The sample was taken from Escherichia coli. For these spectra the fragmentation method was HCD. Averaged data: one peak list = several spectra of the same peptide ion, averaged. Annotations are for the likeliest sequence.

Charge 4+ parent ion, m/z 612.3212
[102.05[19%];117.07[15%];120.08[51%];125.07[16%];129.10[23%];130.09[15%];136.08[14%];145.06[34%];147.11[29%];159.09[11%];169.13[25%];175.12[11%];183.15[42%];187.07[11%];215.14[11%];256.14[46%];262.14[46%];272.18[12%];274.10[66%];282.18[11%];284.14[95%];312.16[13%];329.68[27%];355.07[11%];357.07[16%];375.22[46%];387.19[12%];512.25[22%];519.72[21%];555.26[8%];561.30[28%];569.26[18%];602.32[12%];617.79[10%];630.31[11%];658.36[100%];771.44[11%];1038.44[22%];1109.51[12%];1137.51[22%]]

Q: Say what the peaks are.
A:
147.11,y1+ +K
262.14,y2+ +D
375.22,y3+ +I
561.30,y4+ +W
658.36,y5+ +P
329.68,y5++
771.44,y6+ +I
145.06,b2+ +SG
274.10,b3+ +E
387.19,b4+ +L
129.10,y1-H2O+
130.09,y1-NH3+
117.07,a2+
187.07,int GE
256.14,int PW-CO
282.18,int PLA
284.14,int PW
512.25,int PWID
102.05,immonium E
120.08,immonium F
159.09,immonium W

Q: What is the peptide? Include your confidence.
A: SGELPVDNFGVPLAGSLIPWIDK plus a sodium ion in place of a proton (+21.982 Da), site not determined (near certain, 99%)